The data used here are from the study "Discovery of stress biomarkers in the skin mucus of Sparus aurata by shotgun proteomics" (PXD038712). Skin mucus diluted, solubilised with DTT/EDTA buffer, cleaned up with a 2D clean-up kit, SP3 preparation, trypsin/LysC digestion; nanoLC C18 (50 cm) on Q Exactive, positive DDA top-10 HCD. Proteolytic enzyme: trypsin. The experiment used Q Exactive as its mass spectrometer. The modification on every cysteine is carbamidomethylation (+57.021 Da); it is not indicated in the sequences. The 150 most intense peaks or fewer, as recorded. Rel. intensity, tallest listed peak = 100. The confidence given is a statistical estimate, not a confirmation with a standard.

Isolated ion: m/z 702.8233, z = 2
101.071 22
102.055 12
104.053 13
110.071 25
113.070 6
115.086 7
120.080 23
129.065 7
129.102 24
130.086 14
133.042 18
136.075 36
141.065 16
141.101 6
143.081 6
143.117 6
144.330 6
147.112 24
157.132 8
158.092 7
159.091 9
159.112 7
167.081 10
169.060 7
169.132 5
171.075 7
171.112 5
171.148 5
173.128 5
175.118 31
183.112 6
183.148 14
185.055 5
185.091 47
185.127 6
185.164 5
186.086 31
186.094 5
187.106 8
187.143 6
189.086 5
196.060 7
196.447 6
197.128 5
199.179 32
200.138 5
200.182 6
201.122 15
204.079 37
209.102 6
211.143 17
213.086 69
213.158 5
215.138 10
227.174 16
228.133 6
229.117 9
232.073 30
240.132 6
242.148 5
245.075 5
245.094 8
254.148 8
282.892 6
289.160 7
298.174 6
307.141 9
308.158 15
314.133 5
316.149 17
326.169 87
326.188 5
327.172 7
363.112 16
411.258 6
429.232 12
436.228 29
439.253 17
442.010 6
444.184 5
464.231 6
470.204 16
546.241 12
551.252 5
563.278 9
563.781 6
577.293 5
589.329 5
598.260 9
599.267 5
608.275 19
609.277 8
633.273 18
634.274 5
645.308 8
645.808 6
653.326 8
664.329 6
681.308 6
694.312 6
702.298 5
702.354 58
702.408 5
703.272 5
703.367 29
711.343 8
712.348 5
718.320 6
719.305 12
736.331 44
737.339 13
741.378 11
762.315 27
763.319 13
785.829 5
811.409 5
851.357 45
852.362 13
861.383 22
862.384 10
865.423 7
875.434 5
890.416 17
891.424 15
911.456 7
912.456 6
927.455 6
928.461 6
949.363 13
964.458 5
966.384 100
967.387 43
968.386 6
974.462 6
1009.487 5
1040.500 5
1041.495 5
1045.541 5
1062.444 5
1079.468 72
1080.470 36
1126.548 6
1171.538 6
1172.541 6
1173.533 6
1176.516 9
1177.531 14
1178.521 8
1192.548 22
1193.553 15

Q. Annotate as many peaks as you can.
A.
- 966.384: y8
- 326.169: b3
- 1079.468: y9
- 213.086: b2
- 185.091: a2
- 851.357: y7
- 736.331: y6
- 967.387: y8 iso1
- 1080.470: y9 iso1
- 199.179: int. LL-CO
- 175.118: y1
- 186.086: int. QG
- 436.228: y3
- 120.080: imm. F
- 101.071: imm. Q
- 1192.548: y10
- 608.275: y5
- 211.143: int. PL
- 439.253: b4
- 227.174: int. LL
- 308.158: b3-H2O
- 201.122: int. LD-CO
- 1193.553: y10 iso1
- 183.148: int. PL-CO
- 737.339: y6 iso1
- 852.362: y7 iso1
- 949.363: y8-NH3
- 719.305: y6-NH3
- 229.117: int. LD
- 645.308: y11++
- 609.277: y5 iso1
- 327.172: b3 iso1
- 158.092: y1-NH3
- 289.160: y2
- 200.182: int. LL-CO iso1
- 718.320: y6-H2O
- 298.174: a3
- 968.386: y8 iso2
- 694.312: precursor-NH3++
- 645.808: y11++ iso1
- 411.258: a4
- 1062.444: y9-NH3
- 551.252: y4

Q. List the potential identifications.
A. DPLLDDQGDFNR, probability 99%

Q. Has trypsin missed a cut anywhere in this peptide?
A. None.

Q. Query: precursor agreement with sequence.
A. The calculated m/z equals 702.8231; accordingly, the error equals +0.2 ppm.

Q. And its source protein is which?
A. Unconventional myosin-VI (MYO6, A0A671YSM6), residues 308 to 319.